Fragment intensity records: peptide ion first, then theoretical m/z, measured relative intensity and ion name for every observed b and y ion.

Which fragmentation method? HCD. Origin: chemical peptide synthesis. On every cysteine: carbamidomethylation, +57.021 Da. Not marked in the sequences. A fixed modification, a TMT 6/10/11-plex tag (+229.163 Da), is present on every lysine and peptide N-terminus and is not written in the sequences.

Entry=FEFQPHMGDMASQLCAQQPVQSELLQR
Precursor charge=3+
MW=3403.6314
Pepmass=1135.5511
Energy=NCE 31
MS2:
508.264 : 133 = b6(2+)
529.346 : 67 = y4
659.808 : 333 = b9(2+)
725.328 : 133 = b10(2+)
745.420 : 133 = y6
760.847 : 200 = b11(2+)
781.408 : 333 = b4
804.363 : 133 = b12(2+)
868.392 : 267 = b13(2+)
873.479 : 200 = y7
924.934 : 267 = b14(2+)
1004.949 : 200 = b15(2+)
1015.520 : 133 = b6
1040.468 : 200 = b16(2+)
1069.600 : 1000 = y9
1104.497 : 333 = b17(2+)
1146.560 : 133 = b7
1168.527 : 333 = b18(2+)
1197.659 : 267 = y10
1312.623 : 67 = y23(2+)
1325.717 : 200 = y11
1396.754 : 200 = y12
1556.785 : 200 = y13

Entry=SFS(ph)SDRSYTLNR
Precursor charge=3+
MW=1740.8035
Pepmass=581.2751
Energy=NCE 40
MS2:
175.119 : 1000 = y1
289.162 : 120 = y2
317.202 : 210 = b1
402.246 : 240 = y3
455.249 : 720 = y7(2+)
464.271 : 140 = b2
503.294 : 540 = y4
512.762 : 40 = y8(2+)
556.278 : 90 = y9(2+)
666.357 : 340 = y5
753.389 : 580 = y6

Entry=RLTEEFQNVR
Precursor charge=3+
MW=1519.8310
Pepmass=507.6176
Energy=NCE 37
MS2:
175.119 : 970 = y1
193.639 : 320 = b1(2+)
250.181 : 40 = b2(2+)
274.187 : 140 = y2
300.705 : 50 = b3(2+)
332.182 : 70 = y5(2+)
365.226 : 270 = b4(2+)
386.271 : 60 = b1
388.230 : 470 = y3
429.748 : 830 = b5(2+)
503.282 : 540 = b6(2+)
516.289 : 750 = y4
567.311 : 970 = b7(2+)
624.333 : 1000 = b8(2+)
663.357 : 840 = y5
673.867 : 170 = b9(2+)
729.446 : 60 = b4
792.400 : 490 = y6
858.488 : 170 = b5
921.442 : 190 = y7
1005.557 : 120 = b6
1022.490 : 150 = y8
1133.615 : 60 = b7
1135.574 : 140 = y9
1247.658 : 60 = b8

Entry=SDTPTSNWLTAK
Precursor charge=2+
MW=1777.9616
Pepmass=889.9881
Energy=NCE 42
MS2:
317.202 : 150 = b1
376.276 : 350 = y1
432.229 : 1000 = b2
447.313 : 230 = y2
533.277 : 280 = b3
548.361 : 250 = y3
630.330 : 20 = b4
661.445 : 110 = y4
731.377 : 50 = b5
818.409 : 60 = b6
847.524 : 40 = y5
932.452 : 160 = b7
961.567 : 20 = y6
1118.532 : 40 = b8
1231.616 : 20 = b9
1246.699 : 20 = y9

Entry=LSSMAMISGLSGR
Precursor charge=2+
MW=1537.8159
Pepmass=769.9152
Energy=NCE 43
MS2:
175.119 : 450 = y1
232.140 : 110 = y2
319.172 : 130 = y3
343.254 : 450 = b1
430.286 : 310 = b2
432.257 : 70 = y4
489.278 : 110 = y5
517.318 : 350 = b3
576.310 : 140 = y6
648.359 : 460 = b4
689.394 : 130 = y7
719.396 : 1000 = b5
820.435 : 110 = y8
850.436 : 670 = b6
891.472 : 160 = y9
963.520 : 140 = b7
1022.512 : 130 = y10
1050.552 : 80 = b8
1107.574 : 100 = b9
1109.544 : 110 = y11
1196.576 : 360 = y12

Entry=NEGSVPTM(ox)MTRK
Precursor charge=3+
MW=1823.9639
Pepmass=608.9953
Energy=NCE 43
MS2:
266.692 : 260 = y2(2+)
317.216 : 170 = y3(2+)
344.213 : 430 = b1
376.276 : 700 = y1
382.736 : 50 = y4(2+)
473.256 : 330 = b2
530.277 : 310 = b3
532.377 : 30 = y2
617.309 : 1000 = b4
716.378 : 620 = b5
914.478 : 60 = b7